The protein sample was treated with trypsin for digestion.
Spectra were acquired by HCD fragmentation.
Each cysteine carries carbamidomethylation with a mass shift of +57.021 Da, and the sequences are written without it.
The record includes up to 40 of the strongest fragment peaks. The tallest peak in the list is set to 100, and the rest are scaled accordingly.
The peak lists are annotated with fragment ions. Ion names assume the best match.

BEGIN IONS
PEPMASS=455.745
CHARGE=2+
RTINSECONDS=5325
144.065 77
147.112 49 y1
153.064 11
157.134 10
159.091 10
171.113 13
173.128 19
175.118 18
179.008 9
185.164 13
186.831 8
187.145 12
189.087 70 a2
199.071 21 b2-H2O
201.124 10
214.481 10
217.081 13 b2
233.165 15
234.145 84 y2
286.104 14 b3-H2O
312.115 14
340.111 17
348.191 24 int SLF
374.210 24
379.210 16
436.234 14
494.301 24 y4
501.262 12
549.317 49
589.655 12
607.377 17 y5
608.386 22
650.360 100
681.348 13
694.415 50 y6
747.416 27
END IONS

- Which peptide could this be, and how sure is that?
  * DTSLFISK - 90%

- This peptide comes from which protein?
  Adenylosuccinate synthetase (purA, Q6MN06, Bdellovibrio bacteriovorus), residues 205 to 212.

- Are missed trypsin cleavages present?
  The peptide contains none.

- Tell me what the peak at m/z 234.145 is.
  The annotation at m/z 234.145 is y2, which stands for the last 2 residues (SK), charge 1+.